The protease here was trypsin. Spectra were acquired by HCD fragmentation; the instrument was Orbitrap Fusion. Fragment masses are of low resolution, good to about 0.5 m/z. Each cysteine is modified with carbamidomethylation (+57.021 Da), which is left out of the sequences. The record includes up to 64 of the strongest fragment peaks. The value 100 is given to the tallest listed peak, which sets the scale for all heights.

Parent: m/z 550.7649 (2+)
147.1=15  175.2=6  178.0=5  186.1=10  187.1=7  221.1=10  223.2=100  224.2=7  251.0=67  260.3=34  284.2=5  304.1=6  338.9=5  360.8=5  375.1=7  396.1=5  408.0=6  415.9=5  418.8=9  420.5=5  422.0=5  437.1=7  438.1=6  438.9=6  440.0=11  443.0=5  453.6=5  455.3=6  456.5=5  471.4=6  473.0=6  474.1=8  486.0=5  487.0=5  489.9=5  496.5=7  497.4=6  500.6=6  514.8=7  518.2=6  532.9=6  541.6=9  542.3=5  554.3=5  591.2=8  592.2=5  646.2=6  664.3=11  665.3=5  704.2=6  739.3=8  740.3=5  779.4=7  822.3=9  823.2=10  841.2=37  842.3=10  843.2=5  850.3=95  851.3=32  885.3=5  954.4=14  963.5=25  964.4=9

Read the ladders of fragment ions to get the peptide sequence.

The uncharged mass of the precursor at m/z 550.7649 (2+) is 1099.515 Da.

From the C-terminus, the y series, with water plus one proton (19.018) as its origin:
y1 147.1: +128.1 = K/Q
y2 260.3: +113.2 = L/I
y3 375.1: +114.8 = D
y? 664.3: +289.2 = maybe C(+57.02) + E; order not shown
y? 779.4: +115.1 = D
y? 850.3: +70.9 = A
y? 963.5: +113.2 = L/I
MH+ - last y ion: 137.0 = H

Reading the b ions from the N-terminus, with a proton (1.007) as the start:
b2 251.0: +250.0 = maybe H + L/I, or S + Y; order not shown
b? 437.1: +186.1 = maybe W, or A + D, or E + G, or S + V; order not shown
b? 841.2: +404.1 = a gap, not read here
b? 954.4: +113.2 = L/I
Interval from the last b ion to the full peptide (MH+ less H2O): 128.1 = K/Q

These steps get as far as HLAD(289.2 Da)DL(K/Q), leaving the gaps open. Read L as L or I.

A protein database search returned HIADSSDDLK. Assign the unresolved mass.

289.2: SSD, 289.091 by calculation
Calculated mass 1099.515 Da; observed 1099.515 Da.

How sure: very high, 99%
Fragment annotation:
mz,ion
147.1,y1
223.2,a2
251.0,b2
260.3,y2
304.1,b3-H2O
375.1,y3
437.1,b4
541.6,parent-H2O^2+
646.2,y6-H2O
664.3,y6
665.3,y6 isotope
779.4,y7
823.2,b8-H2O
841.2,b8
842.3,b8 isotope
850.3,y8
851.3,y8 isotope
954.4,b9
963.5,y9
964.4,y9 isotope